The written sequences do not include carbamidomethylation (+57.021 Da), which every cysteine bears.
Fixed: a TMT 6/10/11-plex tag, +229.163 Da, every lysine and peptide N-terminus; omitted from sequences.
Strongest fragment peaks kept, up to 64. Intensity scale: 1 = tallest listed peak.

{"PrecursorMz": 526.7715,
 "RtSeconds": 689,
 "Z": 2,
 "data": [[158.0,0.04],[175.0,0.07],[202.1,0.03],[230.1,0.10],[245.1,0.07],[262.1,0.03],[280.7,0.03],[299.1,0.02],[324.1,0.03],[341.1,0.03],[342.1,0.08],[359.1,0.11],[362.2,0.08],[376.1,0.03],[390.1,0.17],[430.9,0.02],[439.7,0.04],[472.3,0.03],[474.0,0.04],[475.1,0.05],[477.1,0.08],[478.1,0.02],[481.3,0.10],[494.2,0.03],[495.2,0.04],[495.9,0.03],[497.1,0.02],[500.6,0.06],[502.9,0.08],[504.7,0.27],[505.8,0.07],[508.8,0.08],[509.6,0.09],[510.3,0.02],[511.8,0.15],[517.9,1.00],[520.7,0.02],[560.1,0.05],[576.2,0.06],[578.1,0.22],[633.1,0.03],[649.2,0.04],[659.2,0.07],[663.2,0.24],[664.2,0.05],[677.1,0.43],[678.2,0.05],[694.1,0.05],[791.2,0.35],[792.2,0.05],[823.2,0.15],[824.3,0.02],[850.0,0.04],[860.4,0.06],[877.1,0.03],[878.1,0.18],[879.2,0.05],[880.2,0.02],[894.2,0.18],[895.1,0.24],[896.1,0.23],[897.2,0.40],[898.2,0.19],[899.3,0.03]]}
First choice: CSTVNSR
Certainty: near certain
Molecular formula: C38[13C]4H74N13[15N]O15S
Theoretical neutral mass: 1051.5283 Da
Intensity explained: 51%
Bonds covered: 6 of 6
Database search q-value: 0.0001
From protein: Ubiquitin carboxyl-terminal hydrolase 24 (Usp24, B1AY13)
Species: Mus musculus
Precursor neutral mass: 1051.528 Da
Peak assignments:
y1-NH3 158.0
y1 175.0
y2 262.1
y3-NH3 359.1
a1 362.2
y3 376.1
b1 390.1
y4 475.1
b2 477.1
b2 isotope 478.1
parent-H2O^2 517.9
b3-H2O 560.1
y5 576.2
b3 578.1
b4-H2O 659.2
y6 663.2
y6 isotope 664.2
b4 677.1
b4 isotope 678.2
b5 791.2
b5 isotope 792.2
b6 878.1
b6 isotope 879.2

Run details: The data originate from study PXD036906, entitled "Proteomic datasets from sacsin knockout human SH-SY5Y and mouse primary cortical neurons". The analysed material came from Mus musculus. Digestion of the proteins employed trypsin. Fragmented by CID. Expect fragment mass errors of up to 0.5 m/z.